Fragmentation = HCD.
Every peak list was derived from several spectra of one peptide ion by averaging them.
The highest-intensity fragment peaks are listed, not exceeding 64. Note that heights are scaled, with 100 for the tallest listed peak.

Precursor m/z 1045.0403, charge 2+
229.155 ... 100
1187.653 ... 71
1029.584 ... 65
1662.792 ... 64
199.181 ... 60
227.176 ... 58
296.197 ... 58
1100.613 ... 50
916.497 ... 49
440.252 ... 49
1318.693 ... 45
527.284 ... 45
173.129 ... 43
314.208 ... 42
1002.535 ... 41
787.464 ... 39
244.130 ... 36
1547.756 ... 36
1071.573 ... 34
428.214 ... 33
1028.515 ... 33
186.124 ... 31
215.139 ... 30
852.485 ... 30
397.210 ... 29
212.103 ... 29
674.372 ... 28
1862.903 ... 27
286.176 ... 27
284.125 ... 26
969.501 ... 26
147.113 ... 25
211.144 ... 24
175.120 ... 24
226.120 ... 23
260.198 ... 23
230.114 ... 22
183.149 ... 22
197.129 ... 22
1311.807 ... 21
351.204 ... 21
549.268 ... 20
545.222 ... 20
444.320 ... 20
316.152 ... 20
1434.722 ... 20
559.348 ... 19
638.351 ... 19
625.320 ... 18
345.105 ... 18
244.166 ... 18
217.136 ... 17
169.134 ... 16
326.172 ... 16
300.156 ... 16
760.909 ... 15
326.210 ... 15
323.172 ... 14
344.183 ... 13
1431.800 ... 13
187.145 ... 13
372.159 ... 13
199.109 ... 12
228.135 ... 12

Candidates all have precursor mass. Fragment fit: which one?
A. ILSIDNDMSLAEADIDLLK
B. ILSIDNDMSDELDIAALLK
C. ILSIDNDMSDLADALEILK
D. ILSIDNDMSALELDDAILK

Option D: ILSIDNDMSALELDDAILK.

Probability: 0.99
Annotation: 1187.65 [y11], 1029.58 [y9], 1662.79 [y15], 199.18 [a2], 227.18 [b2], 296.20 [b3-H2O], 1100.61 [y10], 916.50 [y8], 1318.69 [y12], 314.21 [b3], 787.46 [y7], 1547.76 [y14], 674.37 [y6], 1862.90 [y17], 147.11 [y1], 260.20 [y2], 444.32 [y4], 316.15 [int. SID], 559.35 [y5], 638.35 [b6-H2O], 345.11 [int. DND], 300.16 [int. DAI]